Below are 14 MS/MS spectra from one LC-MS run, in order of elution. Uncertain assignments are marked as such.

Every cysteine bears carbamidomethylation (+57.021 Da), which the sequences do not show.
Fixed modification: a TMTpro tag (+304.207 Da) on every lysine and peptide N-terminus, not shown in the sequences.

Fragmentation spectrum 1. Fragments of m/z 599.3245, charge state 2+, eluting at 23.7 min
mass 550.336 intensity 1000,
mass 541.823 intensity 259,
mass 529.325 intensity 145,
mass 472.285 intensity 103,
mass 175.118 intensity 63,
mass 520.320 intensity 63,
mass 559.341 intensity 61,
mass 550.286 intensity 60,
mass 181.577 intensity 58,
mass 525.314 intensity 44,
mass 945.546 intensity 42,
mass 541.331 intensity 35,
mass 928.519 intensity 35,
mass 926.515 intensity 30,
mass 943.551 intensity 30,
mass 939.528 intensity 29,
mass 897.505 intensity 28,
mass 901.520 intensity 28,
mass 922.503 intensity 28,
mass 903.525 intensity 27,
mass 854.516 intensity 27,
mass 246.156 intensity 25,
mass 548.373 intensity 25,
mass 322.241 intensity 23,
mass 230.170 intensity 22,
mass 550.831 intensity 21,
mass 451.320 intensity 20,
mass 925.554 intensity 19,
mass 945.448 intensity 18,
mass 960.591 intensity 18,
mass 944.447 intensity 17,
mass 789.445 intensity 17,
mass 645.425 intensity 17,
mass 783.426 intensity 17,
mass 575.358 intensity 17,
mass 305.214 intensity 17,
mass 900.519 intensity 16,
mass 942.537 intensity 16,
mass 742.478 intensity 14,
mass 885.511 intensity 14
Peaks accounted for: 175.12 is y1 +R, 246.16 is y2 +A, 575.36 is b2 +NR, 525.31 is y5-H3PO4, 854.52 is b5-H3PO4, 925.55 is b6-H3PO4, 550.34 is precursor-H3PO4(2+), 305.21 is intact tag
Best hit: NRPLS[+79.9663]AR
Estimated confidence: very low, 35%
Precursor neutral mass: 1196.634 Da

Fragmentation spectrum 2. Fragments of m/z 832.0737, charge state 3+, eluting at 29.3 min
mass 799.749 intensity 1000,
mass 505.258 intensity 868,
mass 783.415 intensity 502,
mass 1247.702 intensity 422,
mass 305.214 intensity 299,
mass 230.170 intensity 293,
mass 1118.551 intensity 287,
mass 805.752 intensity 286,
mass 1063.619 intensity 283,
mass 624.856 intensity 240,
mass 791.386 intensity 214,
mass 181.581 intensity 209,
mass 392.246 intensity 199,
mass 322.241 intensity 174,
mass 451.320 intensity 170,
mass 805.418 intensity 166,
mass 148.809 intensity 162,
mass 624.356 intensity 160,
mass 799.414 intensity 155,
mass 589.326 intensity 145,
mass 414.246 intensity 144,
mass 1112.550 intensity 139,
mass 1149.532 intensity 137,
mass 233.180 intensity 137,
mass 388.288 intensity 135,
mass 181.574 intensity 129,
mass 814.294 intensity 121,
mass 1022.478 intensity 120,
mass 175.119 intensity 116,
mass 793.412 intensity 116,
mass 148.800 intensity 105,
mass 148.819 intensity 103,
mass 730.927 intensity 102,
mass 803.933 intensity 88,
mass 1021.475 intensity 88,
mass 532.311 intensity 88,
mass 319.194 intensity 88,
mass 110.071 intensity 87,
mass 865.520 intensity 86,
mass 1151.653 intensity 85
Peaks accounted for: none
Best hit: not identified
Precursor neutral mass: 2493.199 Da

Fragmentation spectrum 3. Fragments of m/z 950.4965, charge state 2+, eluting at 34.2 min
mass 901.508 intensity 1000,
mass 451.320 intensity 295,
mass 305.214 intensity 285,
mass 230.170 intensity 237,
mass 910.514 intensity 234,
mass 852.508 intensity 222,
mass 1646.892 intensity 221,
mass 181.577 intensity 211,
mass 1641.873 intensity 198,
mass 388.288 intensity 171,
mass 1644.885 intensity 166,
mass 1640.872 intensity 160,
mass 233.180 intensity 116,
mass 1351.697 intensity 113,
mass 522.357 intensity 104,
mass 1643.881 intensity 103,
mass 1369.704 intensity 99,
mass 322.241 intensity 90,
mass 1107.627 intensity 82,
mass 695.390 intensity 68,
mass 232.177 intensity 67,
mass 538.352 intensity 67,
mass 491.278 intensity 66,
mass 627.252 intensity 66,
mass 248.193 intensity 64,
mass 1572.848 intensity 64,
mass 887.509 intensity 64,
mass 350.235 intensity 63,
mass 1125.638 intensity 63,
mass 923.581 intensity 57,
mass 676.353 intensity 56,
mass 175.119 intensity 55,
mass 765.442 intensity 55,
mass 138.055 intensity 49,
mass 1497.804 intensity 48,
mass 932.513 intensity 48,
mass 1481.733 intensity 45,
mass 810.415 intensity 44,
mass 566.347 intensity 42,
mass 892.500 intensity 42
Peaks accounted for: 451.32 is y1 +K, 566.35 is y2 +D, 695.39 is y3 +E, 810.42 is y4 +D, 491.28 is b2 +GE, 923.58 is b3 +K, 1107.63 is b5-H3PO4, 1351.70 is b7-H3PO4, 676.35 is b7-H3PO4(2+), 901.51 is precursor-H3PO4(2+), 305.21 is intact tag
Best hit: GEKS[+79.9663]DEDK
Estimated confidence: high, 95%
Precursor neutral mass: 1898.978 Da | Residues the ladder does not order: G1-E2

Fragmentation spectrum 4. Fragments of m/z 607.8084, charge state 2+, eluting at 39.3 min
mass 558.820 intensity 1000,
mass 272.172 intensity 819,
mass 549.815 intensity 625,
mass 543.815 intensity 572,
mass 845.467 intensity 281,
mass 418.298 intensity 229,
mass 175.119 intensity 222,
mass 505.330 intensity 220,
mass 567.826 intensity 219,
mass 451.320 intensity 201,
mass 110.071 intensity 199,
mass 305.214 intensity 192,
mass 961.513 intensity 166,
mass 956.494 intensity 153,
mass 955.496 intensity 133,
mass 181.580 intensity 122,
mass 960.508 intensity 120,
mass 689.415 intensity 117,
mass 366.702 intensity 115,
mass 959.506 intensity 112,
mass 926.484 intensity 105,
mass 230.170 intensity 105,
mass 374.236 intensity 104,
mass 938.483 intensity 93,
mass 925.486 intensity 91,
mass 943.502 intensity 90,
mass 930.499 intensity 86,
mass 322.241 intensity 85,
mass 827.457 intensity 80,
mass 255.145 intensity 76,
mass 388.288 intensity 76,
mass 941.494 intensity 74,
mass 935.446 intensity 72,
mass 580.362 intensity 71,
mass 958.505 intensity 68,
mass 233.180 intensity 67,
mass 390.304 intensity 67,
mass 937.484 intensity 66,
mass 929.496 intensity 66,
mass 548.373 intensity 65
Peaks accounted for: 175.12 is y1 +R, 272.17 is y2 +P, 418.30 is b1 +L, 505.33 is b2 +S, 689.42 is b4 +PS, 255.15 is y2-NH3, 845.47 is b6-H3PO4, 390.30 is a1, 558.82 is precursor-H3PO4(2+), 305.21 is intact tag
Best hit: LSPSSS[+79.9663]PR
Estimated confidence: moderate, 80%
Precursor neutral mass: 1213.602 Da

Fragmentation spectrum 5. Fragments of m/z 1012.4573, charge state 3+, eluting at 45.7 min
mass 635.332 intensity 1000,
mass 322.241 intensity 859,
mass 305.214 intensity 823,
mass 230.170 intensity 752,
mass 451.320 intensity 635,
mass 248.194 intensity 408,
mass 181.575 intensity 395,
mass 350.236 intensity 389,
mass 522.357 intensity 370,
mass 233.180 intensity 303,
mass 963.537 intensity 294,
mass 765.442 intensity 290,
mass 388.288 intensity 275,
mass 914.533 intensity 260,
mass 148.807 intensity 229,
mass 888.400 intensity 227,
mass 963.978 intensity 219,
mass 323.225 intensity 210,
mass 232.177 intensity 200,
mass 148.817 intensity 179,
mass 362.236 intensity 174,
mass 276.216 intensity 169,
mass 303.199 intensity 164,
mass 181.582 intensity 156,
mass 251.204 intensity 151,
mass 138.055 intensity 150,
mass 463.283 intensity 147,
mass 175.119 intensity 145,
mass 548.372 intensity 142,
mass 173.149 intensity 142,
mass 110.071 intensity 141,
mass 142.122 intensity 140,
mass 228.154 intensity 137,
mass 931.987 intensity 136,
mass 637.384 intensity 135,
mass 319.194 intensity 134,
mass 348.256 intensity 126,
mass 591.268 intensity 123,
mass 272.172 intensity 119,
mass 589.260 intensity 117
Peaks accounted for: 451.32 is y1 +K, 522.36 is y2 +A, 637.38 is y3 +D, 319.19 is y3(2+), 963.54 is y7-H3PO4, 305.21 is intact tag
Best hit: SEESS[+79.9663]ISDPSSENAVAGS[+79.9663]TVDAK
Estimated confidence: very low, 15%
Close rivals: SEES[+79.9663]SISDPSSENAVAGS[+79.9663]TVDAK [very low, 15%]; SEESS[+79.9663]ISDPSSENAVAGST[+79.9663]VDAK [very low, 5%]; SEES[+79.9663]SISDPSSENAVAGST[+79.9663]VDAK [very low, 5%]
Precursor neutral mass: 3034.350 Da

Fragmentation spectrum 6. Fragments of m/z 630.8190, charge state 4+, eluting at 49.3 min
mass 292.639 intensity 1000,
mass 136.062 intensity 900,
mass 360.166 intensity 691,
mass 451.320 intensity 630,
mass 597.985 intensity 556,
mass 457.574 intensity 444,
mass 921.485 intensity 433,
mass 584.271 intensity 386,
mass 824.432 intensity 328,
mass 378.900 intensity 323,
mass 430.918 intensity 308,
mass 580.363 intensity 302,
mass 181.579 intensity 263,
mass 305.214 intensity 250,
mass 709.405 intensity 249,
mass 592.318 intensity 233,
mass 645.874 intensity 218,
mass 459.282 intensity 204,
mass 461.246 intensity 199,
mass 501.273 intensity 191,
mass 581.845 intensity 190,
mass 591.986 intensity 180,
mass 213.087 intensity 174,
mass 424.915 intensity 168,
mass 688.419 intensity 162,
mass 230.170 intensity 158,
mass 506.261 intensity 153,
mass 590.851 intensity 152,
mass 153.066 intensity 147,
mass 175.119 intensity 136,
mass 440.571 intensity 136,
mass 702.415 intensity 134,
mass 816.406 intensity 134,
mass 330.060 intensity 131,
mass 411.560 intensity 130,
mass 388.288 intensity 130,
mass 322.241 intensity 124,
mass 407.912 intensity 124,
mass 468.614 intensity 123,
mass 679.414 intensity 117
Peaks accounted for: none
Best hit: no reliable match
Precursor neutral mass: 2519.247 Da

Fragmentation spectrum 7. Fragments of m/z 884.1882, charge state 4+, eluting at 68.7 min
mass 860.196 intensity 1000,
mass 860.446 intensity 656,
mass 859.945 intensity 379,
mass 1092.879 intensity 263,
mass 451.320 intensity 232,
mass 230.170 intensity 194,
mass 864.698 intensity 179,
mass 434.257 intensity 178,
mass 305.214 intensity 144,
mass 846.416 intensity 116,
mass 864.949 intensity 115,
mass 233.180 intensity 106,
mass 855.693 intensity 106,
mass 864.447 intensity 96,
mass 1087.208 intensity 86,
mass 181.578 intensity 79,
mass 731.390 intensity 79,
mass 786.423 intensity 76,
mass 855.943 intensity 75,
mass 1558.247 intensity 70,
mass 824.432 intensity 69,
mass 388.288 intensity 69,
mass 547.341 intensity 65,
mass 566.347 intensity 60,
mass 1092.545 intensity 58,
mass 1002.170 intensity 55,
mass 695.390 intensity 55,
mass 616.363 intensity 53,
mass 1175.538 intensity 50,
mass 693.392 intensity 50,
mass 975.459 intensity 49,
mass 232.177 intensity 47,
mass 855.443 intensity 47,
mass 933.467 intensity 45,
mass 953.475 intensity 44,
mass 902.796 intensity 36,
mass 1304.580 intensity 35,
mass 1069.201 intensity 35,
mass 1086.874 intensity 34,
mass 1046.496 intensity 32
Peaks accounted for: none
Best hit: no peptide assigned
Precursor neutral mass: 3532.724 Da

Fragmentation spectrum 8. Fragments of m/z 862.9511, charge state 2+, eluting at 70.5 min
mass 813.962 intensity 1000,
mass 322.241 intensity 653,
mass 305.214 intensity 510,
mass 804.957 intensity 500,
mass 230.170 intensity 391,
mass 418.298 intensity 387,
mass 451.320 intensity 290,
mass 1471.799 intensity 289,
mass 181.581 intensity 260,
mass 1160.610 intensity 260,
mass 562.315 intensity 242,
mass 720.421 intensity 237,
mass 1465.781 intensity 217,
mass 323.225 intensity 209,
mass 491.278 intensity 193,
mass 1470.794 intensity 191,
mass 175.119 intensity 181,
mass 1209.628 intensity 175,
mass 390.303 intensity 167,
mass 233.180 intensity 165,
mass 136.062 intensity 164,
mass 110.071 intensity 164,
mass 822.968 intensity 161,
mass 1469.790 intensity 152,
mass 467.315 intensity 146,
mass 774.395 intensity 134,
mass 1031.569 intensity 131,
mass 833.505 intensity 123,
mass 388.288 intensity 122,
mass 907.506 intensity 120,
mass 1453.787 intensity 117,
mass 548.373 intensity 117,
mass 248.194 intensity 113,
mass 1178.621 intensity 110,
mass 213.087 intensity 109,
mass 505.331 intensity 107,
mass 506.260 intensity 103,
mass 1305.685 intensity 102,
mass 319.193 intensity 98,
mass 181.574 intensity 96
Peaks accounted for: none
Best hit: no confident match
Precursor neutral mass: 1723.888 Da

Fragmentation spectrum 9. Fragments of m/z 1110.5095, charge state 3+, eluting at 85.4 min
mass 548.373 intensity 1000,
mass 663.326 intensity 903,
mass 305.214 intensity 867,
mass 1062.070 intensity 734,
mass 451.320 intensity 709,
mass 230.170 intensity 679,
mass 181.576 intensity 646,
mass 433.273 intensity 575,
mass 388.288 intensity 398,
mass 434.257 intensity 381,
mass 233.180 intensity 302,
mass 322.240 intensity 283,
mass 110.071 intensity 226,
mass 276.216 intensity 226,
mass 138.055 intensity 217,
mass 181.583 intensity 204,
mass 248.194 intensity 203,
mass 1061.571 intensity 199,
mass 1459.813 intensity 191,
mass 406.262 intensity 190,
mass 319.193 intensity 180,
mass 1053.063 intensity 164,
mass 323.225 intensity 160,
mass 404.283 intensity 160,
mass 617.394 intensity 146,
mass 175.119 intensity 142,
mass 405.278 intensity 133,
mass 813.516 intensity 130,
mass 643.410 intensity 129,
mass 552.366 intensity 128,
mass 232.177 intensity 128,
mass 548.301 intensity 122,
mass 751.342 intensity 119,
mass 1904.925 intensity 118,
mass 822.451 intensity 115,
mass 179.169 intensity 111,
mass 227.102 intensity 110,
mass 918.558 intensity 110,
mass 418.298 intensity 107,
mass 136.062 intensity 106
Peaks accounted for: none
Best hit: none found
Precursor neutral mass: 3328.507 Da

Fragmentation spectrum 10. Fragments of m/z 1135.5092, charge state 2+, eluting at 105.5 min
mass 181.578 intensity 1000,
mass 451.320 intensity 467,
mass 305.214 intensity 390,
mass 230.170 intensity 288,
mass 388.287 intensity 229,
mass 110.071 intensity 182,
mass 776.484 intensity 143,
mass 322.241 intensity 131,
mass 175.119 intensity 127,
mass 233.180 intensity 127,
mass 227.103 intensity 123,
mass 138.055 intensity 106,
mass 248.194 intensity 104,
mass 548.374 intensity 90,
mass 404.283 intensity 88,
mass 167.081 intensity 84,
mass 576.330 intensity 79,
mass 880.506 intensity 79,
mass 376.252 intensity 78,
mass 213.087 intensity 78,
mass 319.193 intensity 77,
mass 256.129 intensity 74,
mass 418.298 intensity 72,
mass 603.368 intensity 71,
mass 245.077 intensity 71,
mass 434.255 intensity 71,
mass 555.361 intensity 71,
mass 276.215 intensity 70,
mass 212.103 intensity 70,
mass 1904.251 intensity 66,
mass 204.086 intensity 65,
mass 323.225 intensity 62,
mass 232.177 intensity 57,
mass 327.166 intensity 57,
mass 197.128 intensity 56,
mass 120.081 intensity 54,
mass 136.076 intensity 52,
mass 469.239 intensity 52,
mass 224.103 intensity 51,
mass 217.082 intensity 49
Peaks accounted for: none
Best hit: no reliable match
Precursor neutral mass: 2269.004 Da

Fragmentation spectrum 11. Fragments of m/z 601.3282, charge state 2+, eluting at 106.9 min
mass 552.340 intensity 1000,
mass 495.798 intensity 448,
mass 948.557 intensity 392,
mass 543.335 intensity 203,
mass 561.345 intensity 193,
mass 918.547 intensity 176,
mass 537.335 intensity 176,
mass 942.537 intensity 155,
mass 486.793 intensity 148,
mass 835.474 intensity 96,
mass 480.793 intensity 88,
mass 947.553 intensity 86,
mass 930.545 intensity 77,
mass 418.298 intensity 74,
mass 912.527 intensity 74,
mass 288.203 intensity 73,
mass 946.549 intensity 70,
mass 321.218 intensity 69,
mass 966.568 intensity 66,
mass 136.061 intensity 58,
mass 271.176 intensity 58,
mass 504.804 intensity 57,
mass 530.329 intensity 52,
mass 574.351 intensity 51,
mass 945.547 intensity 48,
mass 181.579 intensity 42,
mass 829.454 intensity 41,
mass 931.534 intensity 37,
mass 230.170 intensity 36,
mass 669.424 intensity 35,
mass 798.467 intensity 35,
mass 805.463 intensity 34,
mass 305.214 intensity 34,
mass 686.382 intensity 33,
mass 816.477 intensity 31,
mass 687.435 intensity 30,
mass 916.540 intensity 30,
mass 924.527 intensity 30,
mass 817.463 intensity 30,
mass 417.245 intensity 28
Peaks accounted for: 288.20 is y2 +LR, 417.25 is y3 +E, 530.33 is y4 +L, 418.30 is b1 +L, 271.18 is y2-NH3, 686.38 is y6-H3PO4, 574.35 is b3-H3PO4, 687.44 is b4-H3PO4, 816.48 is b5-H3PO4, 552.34 is precursor-H3PO4(2+), 305.21 is intact tag
Best hit: LSS[+79.9663]LELR
Estimated confidence: very low, 30%
Close rivals: LSS[+79.9663]LLER [very low, 20%]; LS[+79.9663]SLLER [very low, 10%]
Precursor neutral mass: 1200.642 Da

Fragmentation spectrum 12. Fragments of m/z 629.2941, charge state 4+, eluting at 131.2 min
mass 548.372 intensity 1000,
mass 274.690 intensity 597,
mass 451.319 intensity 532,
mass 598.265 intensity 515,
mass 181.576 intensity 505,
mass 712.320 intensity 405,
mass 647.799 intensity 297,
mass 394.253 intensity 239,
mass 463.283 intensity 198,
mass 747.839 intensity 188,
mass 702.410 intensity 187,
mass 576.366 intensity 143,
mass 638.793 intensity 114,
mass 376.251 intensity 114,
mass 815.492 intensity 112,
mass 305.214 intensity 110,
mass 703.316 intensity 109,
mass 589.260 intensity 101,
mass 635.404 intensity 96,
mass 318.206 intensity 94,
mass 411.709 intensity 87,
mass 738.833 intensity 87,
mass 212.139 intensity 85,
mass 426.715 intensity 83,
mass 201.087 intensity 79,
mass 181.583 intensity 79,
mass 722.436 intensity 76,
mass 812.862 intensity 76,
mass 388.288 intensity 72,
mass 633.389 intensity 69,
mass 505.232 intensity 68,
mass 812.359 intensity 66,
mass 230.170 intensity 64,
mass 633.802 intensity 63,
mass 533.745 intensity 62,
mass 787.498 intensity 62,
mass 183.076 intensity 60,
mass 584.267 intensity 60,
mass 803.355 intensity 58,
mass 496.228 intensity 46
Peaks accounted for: none
Best hit: no reliable match
Precursor neutral mass: 2513.147 Da

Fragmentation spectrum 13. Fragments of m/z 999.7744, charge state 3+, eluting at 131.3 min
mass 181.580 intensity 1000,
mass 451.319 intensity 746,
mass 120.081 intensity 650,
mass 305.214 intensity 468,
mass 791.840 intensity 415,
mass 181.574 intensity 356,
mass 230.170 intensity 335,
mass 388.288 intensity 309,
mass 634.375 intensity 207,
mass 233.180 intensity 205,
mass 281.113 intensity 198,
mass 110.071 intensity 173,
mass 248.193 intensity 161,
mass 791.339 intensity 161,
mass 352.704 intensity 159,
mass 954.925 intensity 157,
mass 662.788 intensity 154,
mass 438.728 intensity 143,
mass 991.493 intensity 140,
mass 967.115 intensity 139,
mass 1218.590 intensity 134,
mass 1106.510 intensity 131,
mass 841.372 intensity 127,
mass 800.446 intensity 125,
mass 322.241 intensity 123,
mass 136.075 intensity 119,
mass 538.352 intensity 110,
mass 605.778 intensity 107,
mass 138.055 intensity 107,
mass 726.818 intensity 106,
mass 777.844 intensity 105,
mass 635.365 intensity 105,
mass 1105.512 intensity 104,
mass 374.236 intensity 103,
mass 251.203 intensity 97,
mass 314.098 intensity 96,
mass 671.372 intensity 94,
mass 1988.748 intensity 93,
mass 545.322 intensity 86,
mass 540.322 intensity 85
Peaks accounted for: none
Best hit: unassigned
Precursor neutral mass: 2996.301 Da

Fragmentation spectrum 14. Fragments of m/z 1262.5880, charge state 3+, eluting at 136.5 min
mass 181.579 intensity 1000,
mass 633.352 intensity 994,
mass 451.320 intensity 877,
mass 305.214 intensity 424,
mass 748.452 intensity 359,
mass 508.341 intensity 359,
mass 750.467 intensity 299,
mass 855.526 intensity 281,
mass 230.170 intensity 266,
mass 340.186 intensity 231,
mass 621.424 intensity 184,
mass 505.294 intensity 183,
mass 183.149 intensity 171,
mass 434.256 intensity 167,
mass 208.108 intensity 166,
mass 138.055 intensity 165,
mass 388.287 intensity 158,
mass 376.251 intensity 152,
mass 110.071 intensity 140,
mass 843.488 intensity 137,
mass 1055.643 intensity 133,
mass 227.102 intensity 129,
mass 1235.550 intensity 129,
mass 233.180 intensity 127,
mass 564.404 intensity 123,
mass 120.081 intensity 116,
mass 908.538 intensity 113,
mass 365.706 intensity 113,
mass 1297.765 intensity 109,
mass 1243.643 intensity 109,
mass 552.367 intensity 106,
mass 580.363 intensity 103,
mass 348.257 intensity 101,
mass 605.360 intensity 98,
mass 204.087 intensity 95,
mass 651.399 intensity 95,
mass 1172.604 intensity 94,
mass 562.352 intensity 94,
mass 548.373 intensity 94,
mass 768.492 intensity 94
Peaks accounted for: none
Best hit: none found
Precursor neutral mass: 3784.742 Da

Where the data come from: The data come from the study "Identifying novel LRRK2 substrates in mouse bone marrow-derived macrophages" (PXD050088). Species: Mus musculus. The study asks how the Parkinson's disease-linked LRRK2 G2019S variant, and a kinase-dead D1994A mutant, change LRRK2 substrate phosphorylation in mouse bone marrow-derived macrophages after lysosomal damage. Wild-type and mutant macrophages, untreated or treated with LLOMe, were compared by TMTpro 16-plex proteomics and phosphoproteomics with four replicates per condition. Cells lysed in urea buffer, reduced, alkylated, digested with LysC and trypsin, TMTpro 16-plex labelled and pooled. Phosphopeptides enriched by sequential metal oxide affinity chromatography (SMOAC), basic reversed-phase fractionated, analysed on an Orbitrap Eclipse with HCD MS2 or SPS MS3. The sample: material: bone marrow-derived macrophages. The digest was prepared with trypsin. The peptide ions were fragmented by HCD; the mass spectrometer was Orbitrap Eclipse.